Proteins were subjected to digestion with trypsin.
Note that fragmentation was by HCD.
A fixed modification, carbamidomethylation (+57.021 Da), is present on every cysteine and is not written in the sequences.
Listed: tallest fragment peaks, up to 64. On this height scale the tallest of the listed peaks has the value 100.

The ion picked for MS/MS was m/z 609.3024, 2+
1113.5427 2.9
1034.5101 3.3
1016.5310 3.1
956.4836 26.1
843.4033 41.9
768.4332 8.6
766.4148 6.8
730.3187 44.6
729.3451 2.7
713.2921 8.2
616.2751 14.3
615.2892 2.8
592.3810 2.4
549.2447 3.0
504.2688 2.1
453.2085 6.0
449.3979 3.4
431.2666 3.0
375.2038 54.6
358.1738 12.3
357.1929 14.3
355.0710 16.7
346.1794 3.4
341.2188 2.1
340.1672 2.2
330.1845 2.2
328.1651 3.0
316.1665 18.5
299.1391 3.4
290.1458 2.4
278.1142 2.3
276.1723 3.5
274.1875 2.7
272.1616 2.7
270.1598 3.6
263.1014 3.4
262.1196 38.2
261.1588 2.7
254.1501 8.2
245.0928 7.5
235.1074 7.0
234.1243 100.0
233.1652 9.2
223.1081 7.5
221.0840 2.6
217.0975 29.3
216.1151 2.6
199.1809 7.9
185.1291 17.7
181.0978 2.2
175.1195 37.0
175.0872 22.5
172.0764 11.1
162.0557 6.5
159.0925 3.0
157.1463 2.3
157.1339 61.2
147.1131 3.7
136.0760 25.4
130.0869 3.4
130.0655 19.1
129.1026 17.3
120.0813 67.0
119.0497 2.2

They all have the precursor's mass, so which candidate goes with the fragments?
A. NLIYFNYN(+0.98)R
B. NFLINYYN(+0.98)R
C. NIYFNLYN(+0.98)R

B (NFLINYYN(+0.98)R).

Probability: 0.99
Marked peaks: imm F 120.0813; imm Y 136.0760; y1 175.1195; internal FL-CO 233.1652; a2 234.1243; b2-NH3 245.0928; internal FL 261.1588; b2 262.1196; internal NY 278.1142; y2 290.1458; internal LIN 341.2188; b3-H2O 357.1929; b3-NH3 358.1738; b3 375.2038; y3 453.2085; y4 616.2751; y5-NH3 713.2921; y5 730.3187; y6 843.4033; y7 956.4836